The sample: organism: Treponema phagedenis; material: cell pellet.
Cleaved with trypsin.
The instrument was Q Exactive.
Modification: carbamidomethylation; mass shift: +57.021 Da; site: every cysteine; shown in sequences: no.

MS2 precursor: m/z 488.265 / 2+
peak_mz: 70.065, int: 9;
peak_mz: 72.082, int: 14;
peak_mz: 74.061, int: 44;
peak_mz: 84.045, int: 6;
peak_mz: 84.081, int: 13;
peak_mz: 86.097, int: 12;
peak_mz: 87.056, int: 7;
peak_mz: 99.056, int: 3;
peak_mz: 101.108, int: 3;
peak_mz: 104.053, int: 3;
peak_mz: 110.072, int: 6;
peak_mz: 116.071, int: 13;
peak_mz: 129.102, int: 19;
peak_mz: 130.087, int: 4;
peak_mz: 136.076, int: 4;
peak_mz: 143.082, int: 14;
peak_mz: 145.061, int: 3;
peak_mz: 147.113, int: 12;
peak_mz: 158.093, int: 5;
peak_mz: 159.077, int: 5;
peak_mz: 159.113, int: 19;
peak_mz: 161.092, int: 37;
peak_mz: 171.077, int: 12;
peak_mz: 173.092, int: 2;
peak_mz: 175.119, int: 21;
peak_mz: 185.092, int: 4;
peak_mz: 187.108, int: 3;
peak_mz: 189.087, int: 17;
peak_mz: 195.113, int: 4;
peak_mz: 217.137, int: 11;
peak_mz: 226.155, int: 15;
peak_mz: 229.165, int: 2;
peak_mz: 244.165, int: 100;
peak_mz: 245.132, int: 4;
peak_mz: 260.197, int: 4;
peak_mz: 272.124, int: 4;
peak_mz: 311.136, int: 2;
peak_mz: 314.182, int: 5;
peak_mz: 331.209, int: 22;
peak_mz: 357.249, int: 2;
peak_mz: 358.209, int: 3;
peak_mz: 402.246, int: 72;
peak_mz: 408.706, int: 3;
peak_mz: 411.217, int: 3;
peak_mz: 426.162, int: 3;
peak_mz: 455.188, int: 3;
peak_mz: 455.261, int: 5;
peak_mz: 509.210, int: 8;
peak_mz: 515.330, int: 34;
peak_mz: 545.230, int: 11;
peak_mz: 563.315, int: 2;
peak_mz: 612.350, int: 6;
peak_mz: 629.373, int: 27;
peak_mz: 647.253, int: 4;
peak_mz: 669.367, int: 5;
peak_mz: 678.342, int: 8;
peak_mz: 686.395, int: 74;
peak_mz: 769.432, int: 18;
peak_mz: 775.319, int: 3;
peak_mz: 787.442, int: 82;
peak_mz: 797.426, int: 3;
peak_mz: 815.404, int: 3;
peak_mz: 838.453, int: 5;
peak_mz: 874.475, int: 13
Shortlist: {"TSTGNIAGVR": 0.99}
Molecular formula: C39H70N14O15 | Bonds covered: 8 of 9 | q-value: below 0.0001 | From protein: V-type ATP synthase subunit D (FUT82_04625, A0AAE6IT00) | Protein positions: 84-93 | Observed mass: 974.515 Da
Annotated peaks:
| m/z | ion |
|---|---|
| 787.44 | y8 |
| 686.40 | y7 |
| 402.25 | y4 |
| 74.06 | a1 |
| 161.09 | a2 |
| 515.33 | y5 |
| 629.37 | y6 |
| 331.21 | y3 |
| 175.12 | y1 |
| 769.43 | y8-H2O |
| 189.09 | b2 |
| 72.08 | imm(V) |
| 874.48 | y9 |
| 86.10 | imm(L/I) |
| 171.08 | b2-H2O |
| 87.06 | imm(N) |
| 612.35 | y6-NH3 |
| 158.09 | y1-NH3 |
| 669.37 | y7-NH3 |
| 314.18 | y3-NH3 |
| 159.08 | internal TG |
| 272.12 | b3-H2O |